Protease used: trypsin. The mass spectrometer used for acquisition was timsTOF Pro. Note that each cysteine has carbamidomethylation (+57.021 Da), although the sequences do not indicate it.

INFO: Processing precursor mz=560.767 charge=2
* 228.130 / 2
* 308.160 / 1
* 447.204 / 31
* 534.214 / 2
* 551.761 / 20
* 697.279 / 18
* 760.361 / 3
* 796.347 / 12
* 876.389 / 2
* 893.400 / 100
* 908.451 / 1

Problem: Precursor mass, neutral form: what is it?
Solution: 1119.519 Da, found by subtracting 1.00728 from the m/z and multiplying the difference by 2.

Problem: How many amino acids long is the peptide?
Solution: 9 amino acid residues.

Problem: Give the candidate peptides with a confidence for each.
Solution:
#1 QVPVYRDED: firm, 99%

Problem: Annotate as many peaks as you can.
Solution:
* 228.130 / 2 [unknown]
* 308.160 / 1 [b3-NH3]
* 447.204 / 31 [y7 2+]
* 534.214 / 2 [y4]
* 551.761 / 20 [parent-H2O 2+]
* 697.279 / 18 [y5]
* 760.361 / 3 [int(PVYRDE)]
* 796.347 / 12 [y6]
* 876.389 / 2 [unknown]
* 893.400 / 100 [y7]
* 908.451 / 1 [unknown]

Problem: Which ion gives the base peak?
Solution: Assignment for m/z 893.400: y7, i.e. the last 7 residues (PVYRDED), charge 1+.